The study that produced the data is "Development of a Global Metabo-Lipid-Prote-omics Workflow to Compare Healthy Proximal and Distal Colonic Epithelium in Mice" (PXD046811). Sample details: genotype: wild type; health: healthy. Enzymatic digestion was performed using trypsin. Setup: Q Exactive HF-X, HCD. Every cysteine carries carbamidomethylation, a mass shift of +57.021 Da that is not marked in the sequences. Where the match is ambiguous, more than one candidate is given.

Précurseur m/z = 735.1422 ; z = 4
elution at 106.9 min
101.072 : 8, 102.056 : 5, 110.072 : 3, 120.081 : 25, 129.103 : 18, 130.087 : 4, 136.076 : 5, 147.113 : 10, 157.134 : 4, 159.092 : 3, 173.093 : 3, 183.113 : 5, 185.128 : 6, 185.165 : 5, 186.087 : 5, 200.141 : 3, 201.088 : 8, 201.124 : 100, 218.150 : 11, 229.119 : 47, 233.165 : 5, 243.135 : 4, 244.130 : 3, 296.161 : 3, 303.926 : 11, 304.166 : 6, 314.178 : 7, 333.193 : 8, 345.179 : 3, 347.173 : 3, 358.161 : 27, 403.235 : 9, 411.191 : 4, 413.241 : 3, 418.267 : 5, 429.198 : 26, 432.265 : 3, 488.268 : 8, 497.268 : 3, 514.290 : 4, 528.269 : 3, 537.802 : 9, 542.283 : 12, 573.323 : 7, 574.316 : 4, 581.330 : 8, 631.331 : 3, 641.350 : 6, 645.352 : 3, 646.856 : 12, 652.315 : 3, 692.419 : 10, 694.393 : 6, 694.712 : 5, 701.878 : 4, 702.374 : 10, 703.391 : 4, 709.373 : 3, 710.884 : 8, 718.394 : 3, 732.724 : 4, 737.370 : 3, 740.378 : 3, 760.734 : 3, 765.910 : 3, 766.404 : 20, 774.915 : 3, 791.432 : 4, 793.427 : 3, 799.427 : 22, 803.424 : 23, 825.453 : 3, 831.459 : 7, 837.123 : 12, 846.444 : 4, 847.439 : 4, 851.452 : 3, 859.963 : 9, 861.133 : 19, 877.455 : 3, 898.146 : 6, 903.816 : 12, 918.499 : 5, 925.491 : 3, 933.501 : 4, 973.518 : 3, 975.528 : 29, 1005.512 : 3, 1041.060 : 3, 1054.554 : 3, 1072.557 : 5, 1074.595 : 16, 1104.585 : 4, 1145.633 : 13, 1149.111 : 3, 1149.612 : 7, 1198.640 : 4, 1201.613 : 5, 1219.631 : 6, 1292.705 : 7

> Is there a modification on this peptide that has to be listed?
Modifications to report: none.

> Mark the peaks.
147.113 [y1], 218.150 [y2], 418.267 [y4], 581.330 [y5], 918.499 [y8], 975.528 [y9], 488.268 [y9++], 1074.595 [y10], 537.802 [y10++], 1145.633 [y11], 573.323 [y11++], 1292.705 [y12], 646.856 [y12++], 710.884 [y13++], 774.915 [y14++], 803.424 [y15++], 859.963 [y16++], 933.501 [y17++], 1041.060 [y19++], 732.724 [y20+++], 1149.111 [y21++], 766.404 [y21+++], 1198.640 [y22++], 799.427 [y22+++], 837.123 [y23+++], 903.816 [y25+++], 229.119 [b2], 358.161 [b3], 429.198 [b4], 542.283 [b5], 641.350 [b6], 1072.557 [b10], 1219.631 [b11], 129.103 [y1-H2O], 130.087 [y1-NH3], 200.141 [y2-H2O], 701.878 [y13-H2O++], 702.374 [y13-NH3++], 765.910 [y14-H2O++], 851.452 [y16-NH3++], 411.191 [b4-H2O], 528.269 [b10-NH3++], 1201.613 [b11-H2O], 201.124 [a2], 514.290 [a5], 157.134 [AL-CO internal], 173.093 [EA-CO internal], 185.128 [AL internal], 186.087 [GQ internal], 201.088 [EA internal], 243.135 [LE internal], 244.130 [DK internal], 345.179 [TDK internal], 347.173 [QFA internal], 413.241 [EALV internal], 101.072 [imm. Q], 102.056 [imm. E], 110.072 [imm. H], 120.081 [imm. F], 136.076 [imm. Y], 1149.612 [y21++ 13C]

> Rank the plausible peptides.
- DLEALVTDKSFIGQQFAVGSHIYSIAK (99%)

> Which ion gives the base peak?
What appears at m/z 201.124 is a2, namely the first 2 residues (DL), charge 1+, minus CO.

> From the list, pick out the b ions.
b2, b3, b4, b5, b6, b10 and b11.